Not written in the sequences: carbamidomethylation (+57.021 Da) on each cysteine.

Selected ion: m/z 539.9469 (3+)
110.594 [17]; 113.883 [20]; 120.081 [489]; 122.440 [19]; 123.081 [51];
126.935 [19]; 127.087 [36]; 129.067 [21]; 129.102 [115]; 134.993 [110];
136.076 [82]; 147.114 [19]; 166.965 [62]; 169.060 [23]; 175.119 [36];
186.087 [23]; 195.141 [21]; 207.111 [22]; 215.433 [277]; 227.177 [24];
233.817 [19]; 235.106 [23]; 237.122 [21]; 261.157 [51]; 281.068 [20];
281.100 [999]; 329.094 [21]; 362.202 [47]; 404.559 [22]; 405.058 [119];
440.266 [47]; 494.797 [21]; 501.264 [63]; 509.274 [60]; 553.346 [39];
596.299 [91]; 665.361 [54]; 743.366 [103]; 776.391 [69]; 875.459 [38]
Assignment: KGSVEFQVFSFTNK, 0.99
Modified residues: none | Intensity explained: 34% | Source protein: Small ribosomal subunit protein uS15c (rps15-A, B3TN95) | Position in protein: 22-35 | Species: Brachypodium distachyon | Order not shown by the fragments: K1-E5, F6-Q7
Fragment annotation: 120.081 F immonium; 129.102 y1-18; 147.114 y1; 261.157 y2; 362.202 y3; 501.264 b5; 509.274 y4; 596.299 y5; 743.366 y6; 776.391 b7; 875.459 b8

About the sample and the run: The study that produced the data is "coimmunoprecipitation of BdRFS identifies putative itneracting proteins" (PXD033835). Source organism: Brachypodium distachyon. Sample conditions: material: leaf; health: healthy; extract: co-immunoprecipitation eluate, in-gel trypsin digest. Digestion enzyme: trypsin. Measured on Q Exactive HF. Fragments with a clear isotope pattern were recalculated as singly charged ions.